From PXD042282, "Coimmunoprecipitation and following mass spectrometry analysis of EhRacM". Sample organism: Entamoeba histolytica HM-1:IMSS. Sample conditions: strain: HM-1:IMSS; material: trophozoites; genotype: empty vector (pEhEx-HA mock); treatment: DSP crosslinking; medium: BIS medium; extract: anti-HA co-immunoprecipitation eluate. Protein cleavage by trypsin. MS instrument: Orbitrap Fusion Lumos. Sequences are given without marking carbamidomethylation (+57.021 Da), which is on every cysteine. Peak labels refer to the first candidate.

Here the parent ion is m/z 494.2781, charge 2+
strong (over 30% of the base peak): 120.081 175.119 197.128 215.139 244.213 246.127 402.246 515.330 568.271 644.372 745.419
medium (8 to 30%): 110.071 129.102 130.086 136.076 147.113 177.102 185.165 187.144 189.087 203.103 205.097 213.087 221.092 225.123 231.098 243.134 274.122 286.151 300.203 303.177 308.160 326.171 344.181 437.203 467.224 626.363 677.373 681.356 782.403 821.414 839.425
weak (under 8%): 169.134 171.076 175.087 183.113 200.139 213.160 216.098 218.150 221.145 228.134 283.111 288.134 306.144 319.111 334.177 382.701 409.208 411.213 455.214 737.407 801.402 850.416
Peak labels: 175.12 -> y1, 185.17 -> internal LV-CO, 200.14 -> internal VQ-CO, 203.10 -> internal TE-CO, 213.09 -> internal TE-H2O, 213.16 -> internal LV, 215.14 -> a2, 225.12 -> b2-H2O, 228.13 -> internal VQ, 231.10 -> internal TE, 243.13 -> b2, 286.15 -> y2-NH3, 303.18 -> y2, 326.17 -> b3-H2O, 344.18 -> b3, 402.25 -> y3, 455.21 -> b4-H2O, 515.33 -> y4, 626.36 -> y5-H2O, 644.37 -> y5, 745.42 -> y6
Proposed sequence: ELTELVQR
Match confidence: 0.99
Monoisotopic mass: 986.5397 Da; Error: +2.0 ppm; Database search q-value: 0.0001; Source protein: Dipeptidyl peptidase 3 (EHI_110750, C4LUC2); Organism: Entamoeba histolytica; Observed mass: 986.542 Da; Residues the ladder does not order: E1-L2